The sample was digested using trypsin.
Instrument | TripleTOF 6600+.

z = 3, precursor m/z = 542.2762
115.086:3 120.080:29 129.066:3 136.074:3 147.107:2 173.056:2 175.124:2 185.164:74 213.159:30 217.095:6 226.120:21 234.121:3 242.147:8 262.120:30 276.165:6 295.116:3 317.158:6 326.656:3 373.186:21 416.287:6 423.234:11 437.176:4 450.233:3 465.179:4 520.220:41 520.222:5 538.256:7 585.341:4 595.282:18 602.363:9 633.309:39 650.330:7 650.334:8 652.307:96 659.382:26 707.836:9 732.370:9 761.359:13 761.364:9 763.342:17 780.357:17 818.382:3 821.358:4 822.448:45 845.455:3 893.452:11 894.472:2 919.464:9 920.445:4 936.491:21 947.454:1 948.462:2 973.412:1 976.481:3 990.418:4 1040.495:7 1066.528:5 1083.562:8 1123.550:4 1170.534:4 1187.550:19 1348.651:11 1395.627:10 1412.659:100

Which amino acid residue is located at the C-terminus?
Arginine (R)

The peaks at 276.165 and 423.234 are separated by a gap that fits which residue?
Difference 147.069, in line with phenylalanine (F) (residue mass 147.068).

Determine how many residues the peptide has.
14 residues long.

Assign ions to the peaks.
y2 +TR 276.165; y3 +F 423.234; y4 +D 538.256; y5 +G 595.282; y6 +G 652.307; y6^2 326.656; y7 +Q 780.357; y8 +L 893.452; y9 +M[+15.9949] 1040.495; y10 +F 1187.550; y12 +PQ 1412.659; b2 +VI 213.159; b5 +PQF 585.341; b6 +M[+15.9949] 732.370; b7 +L 845.455; y7-17 763.342; y9-64 976.481; y10-64 1123.550; y10-17 1170.534; y12-17 1395.627; a2 185.164; GD internal 173.056; PQ internal 226.120; LQ internal 242.147; PQF internal 373.186; PQFM[+15.9949] internal 520.222; PQFM[+15.9949]L internal 633.309; PQFM[+15.9949]LQ internal 761.364; Imm-F 120.080

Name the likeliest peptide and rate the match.
* VIPQFM[+15.9949]LQGGDFTR (very high, 99%)

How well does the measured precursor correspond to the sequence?
Calculated m/z 542.2766 implies an error of -0.7 ppm.

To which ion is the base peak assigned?
m/z 1412.659, ion y12, the last 12 residues (PQFMLQGGDFTR), charge 1+.

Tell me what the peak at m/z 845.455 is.
What appears at m/z 845.455 is b7, namely the first 7 residues (VIPQFML), charge 1+.